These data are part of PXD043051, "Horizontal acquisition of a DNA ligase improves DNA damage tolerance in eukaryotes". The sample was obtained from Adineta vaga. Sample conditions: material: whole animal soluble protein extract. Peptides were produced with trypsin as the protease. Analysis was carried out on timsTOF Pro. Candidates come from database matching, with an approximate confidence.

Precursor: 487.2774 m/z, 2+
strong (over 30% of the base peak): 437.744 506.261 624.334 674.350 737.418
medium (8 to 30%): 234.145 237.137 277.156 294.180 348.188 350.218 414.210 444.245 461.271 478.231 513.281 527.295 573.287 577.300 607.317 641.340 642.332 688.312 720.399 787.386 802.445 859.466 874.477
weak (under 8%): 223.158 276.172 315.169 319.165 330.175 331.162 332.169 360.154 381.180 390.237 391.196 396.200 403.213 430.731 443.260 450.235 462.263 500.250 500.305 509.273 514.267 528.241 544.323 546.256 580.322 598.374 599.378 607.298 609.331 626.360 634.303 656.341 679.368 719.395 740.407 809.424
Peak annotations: 234.145 [y2+]; 348.188 [y3+]; 461.271 [y4+]; 624.334 [y5+]; 737.418 [y6+]; 874.477 [y7+]; 437.744 [y7++]; 237.137 [b2+]; 350.218 [b3+]; 513.281 [b4+]; 626.360 [b5+]; 740.407 [b6+]; 330.175 [y3-H2O+]; 331.162 [y3-NH3+]; 443.260 [y4-H2O+]; 444.245 [y4-NH3+]; 809.424 [b7-H2O+]; 598.374 [a5+]; 277.156 [int. IY]; 315.169 [int. LNS]; 390.237 [int. IYL]; 391.196 [int. YLN]; 414.210 [int. HIY]; 478.231 [int. YLNS]; 527.295 [int. HIYL]
Proposed peptide: VHIYLNSK, probability 0.99
Precursor mass error: +1.0 ppm
Intensity explained: 55%
Cleavages seen: 6 of 7
Precursor neutral mass: 972.540 Da
Likely also present: IGKPAPDFK (2+), giving 294.180 [y2+]; 506.261 [y4+]; 577.300 [y5+]; 674.350 [y6+]; 802.445 [y7+]; 859.466 [y8+]